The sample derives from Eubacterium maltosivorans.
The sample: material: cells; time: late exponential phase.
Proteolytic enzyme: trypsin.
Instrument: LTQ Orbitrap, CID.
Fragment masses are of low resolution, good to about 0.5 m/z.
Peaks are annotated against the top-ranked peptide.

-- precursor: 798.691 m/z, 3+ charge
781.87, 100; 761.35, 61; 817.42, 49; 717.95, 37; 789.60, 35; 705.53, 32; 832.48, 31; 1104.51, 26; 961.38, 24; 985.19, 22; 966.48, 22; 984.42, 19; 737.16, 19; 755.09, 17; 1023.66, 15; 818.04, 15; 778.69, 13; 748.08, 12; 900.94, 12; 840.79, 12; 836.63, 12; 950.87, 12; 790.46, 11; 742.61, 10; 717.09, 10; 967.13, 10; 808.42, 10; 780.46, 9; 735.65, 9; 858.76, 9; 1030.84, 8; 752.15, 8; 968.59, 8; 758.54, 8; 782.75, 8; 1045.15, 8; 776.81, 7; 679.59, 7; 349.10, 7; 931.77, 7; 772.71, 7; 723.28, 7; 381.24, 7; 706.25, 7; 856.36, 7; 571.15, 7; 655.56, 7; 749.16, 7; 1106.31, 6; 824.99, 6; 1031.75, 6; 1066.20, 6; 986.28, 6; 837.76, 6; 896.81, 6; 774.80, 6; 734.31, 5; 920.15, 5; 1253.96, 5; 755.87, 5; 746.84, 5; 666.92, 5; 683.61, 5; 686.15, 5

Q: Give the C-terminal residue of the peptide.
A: K = lysine.

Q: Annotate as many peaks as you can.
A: 349.10 -> y3, 381.24 -> y7²⁺, 705.53 -> y12²⁺, 717.09 -> b11²⁺, 723.28 -> b6, 755.09 -> y13²⁺, 761.35 -> y7, 781.87 -> b12²⁺, 808.42 -> b13-H2O²⁺, 817.42 -> b13²⁺, 832.48 -> y8, 836.63 -> y14²⁺, 900.94 -> y15²⁺, 961.38 -> y9, 966.48 -> y16²⁺, 985.19 -> b8, 986.28 -> b8 M+1, 1023.66 -> b17²⁺, 1030.84 -> y17²⁺, 1104.51 -> y18²⁺

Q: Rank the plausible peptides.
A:
1. GEFEMEYVRYEEAPAMISDK - very strong, 99%

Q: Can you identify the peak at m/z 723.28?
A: The ion b6 gives the peak at m/z 723.28; it corresponds to the first 6 residues (GEFEME), charge 1+.